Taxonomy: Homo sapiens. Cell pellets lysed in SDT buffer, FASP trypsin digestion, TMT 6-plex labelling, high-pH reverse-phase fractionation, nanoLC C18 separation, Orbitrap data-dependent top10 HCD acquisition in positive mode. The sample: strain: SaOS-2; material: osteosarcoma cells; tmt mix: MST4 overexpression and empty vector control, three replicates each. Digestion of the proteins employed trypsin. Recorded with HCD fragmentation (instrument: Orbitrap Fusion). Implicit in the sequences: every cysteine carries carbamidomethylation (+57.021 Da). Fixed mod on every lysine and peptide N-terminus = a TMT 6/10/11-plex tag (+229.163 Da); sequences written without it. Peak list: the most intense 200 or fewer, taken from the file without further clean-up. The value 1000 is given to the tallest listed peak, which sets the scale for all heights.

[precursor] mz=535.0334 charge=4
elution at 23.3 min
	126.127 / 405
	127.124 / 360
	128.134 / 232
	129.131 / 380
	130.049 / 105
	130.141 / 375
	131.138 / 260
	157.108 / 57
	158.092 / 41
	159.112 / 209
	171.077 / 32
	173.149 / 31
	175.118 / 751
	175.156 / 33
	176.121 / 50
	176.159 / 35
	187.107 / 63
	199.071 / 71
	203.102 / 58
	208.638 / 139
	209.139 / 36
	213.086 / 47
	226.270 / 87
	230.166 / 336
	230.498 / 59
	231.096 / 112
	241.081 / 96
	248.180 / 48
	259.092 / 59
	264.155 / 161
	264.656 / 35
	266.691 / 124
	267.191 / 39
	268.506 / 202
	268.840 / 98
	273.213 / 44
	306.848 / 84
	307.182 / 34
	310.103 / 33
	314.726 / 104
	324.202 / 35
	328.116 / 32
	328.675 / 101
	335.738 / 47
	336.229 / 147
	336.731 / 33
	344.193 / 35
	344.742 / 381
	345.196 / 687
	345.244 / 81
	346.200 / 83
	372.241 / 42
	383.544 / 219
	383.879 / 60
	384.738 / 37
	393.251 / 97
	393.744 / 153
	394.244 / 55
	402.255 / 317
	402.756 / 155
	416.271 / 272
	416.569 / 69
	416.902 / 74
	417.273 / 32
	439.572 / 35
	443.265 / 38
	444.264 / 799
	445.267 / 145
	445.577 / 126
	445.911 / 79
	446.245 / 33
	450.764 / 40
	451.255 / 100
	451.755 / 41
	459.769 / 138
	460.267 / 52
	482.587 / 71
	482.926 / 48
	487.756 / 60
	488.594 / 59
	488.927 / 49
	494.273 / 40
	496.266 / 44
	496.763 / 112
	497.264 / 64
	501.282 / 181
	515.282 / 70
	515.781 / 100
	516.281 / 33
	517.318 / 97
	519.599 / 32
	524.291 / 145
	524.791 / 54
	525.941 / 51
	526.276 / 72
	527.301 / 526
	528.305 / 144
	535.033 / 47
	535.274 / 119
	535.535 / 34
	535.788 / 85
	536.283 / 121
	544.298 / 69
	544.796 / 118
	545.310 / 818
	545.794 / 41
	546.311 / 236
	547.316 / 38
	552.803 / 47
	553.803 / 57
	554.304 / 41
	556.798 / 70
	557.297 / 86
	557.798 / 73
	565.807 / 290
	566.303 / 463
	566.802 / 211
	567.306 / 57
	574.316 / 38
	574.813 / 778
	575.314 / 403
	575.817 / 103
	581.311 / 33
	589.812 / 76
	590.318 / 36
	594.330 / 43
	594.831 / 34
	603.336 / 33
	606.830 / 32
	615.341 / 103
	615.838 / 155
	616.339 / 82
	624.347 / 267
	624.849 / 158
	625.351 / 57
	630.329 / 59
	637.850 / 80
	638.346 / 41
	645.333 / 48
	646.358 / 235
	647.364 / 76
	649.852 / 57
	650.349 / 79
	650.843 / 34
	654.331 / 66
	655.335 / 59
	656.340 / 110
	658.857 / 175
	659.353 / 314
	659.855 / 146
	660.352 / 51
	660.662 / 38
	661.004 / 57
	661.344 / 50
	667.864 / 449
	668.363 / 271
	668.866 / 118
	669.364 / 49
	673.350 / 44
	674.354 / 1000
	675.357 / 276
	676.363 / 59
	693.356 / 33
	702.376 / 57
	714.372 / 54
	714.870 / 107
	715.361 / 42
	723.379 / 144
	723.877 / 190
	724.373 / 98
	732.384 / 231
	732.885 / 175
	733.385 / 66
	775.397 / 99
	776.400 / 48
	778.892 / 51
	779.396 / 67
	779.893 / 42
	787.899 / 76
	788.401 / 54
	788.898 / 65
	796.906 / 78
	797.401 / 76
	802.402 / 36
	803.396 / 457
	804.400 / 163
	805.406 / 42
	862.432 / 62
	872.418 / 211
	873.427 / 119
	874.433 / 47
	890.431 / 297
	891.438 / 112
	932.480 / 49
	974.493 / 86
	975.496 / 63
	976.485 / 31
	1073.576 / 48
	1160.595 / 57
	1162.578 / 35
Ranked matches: {"DVTEESVTEDDKRR": "firm"}
Molecular formula: C82[13C]8H151N23[15N]2O34
Theoretical neutral mass: 2136.1064 Da
Matched intensity: 80%
Bond coverage: 12 of 13
Source protein: Overexpressed in colon carcinoma 1 protein (OCC1, Q8TAD7)
Species: Homo sapiens
Observed mass: 2136.104 Da
Residues whose order the peaks leave open: K12-R13
Explained peaks: tag reporter = 126.127 | tag reporter = 127.124 | tag reporter = 128.134 | tag reporter = 129.131 | tag reporter = 130.141 | tag reporter = 131.138 | y1-H2O = 157.108 | y1-NH3 = 158.092 | int(SV-CO) = 159.112 | y1 = 175.118 | y1 13C = 176.121 | int(SV) = 187.107 | int(TE-CO) = 203.102 | int(TE-H2O) = 213.086 | y3^3 = 230.166 | y3^3 13C = 230.498 | int(TE) = 231.096 | int(EE-H2O) = 241.081 | int(EE) = 259.092 | y4^3 = 268.506 | y4^3 13C = 268.840 | y5^3 = 306.848 | y5^3 13C = 307.182 | y3-NH3^2 = 336.229 | y3-NH3^2 13C = 336.731 | y3^2 = 344.742 | b1 = 345.196 | y3^2 13C = 345.244 | b1 13C = 346.200 | y7^3 = 383.544 | y7^3 13C = 383.879 | y4-H2O^2 = 393.251 | y4-NH3^2 = 393.744 | y4-NH3^2 13C = 394.244 | y4^2 = 402.255 | y4^2 13C = 402.756 | a2 = 416.271 | y8^3 = 416.569 | y8^3 13C = 416.902 | a2 13C = 417.273 | b2 = 444.264 | b2 13C = 445.267 | y9^3 = 445.577 | y9^3 13C = 445.911 | y9^3 13C2 = 446.245 | y5-H2O^2 = 450.764 | y5-NH3^2 = 451.255 | y5-NH3^2 13C = 451.755 | y5^2 = 459.769 | y5^2 13C = 460.267 | y10^3 = 488.594 | y10^3 13C = 488.927 | y6-H2O^2 = 515.282 | y6-NH3^2 = 515.781 | y6-NH3^2 13C = 516.281 | a3 = 517.318 | y6^2 = 524.291 | y6^2 13C = 524.791 | b3-H2O = 527.301 | b3-H2O 13C = 528.305 | parent^4 = 535.033 | b3 = 545.310 | b3 13C = 546.311 | b3 13C2 = 547.316 | y7-H2O^2 = 565.807 | y7-NH3^2 = 566.303 | y7-NH3^2 13C = 566.802 | y7-NH3^2 13C2 = 567.306 | y7^2 = 574.813 | y7^2 13C = 575.314 | y7^2 13C2 = 575.817 | y8-H2O^2 = 615.341 | y8-NH3^2 = 615.838 | y8-NH3^2 13C = 616.339 | y8^2 = 624.347 | y8^2 13C = 624.849 | y8^2 13C2 = 625.351 | a4 = 646.358 | a4 13C = 647.364 | b4-H2O = 656.340 | y9-H2O^2 = 658.857 | y9-NH3^2 = 659.353 | y9-NH3^2 13C = 659.855 | y9-NH3^2 13C2 = 660.352 | y9^2 = 667.864 | y9^2 13C = 668.363 | y9^2 13C2 = 668.866 | y9^2 13C3 = 669.364 | b4 = 674.354 | b4 13C = 675.357 | b4 13C2 = 676.363 | y10-H2O^2 = 723.379 | y10-NH3^2 = 723.877 | y10-NH3^2 13C = 724.373 | y10^2 = 732.384 | y10^2 13C = 732.885 | y10^2 13C2 = 733.385 | a5 = 775.397 | a5 13C = 776.400 | y11-H2O^2 = 787.899 | y11-H2O^2 13C = 788.401 | y11-H2O^2 13C2 = 788.898 | y11^2 = 796.906 | y11^2 13C = 797.401 | b5 = 803.396 | b5 13C = 804.400 | b5 13C2 = 805.406 | a6 = 862.432 | b6-H2O = 872.418 | b6-H2O 13C = 873.427 | b6-H2O 13C2 = 874.433 | b6 = 890.431 | b6 13C = 891.438